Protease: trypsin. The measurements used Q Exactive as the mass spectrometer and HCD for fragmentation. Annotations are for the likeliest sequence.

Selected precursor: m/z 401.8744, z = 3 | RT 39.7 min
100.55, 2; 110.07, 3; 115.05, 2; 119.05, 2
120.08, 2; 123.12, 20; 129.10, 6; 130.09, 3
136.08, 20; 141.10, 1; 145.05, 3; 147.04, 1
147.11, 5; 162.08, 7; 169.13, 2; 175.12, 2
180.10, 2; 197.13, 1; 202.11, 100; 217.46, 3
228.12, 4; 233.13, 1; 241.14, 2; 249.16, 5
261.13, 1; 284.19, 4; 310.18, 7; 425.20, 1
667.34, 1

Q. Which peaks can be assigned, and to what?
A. {"129.10": "y1-H2O", "130.09": "y1-NH3", "136.08": "Imm-Y", "147.11": "y1", "249.16": "a2", "310.18": "y2", "425.20": "y3", "667.34": "y4"}

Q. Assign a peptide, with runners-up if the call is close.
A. YLM[+15.9949]IK[+114.0429]DYK
Match probability: 99%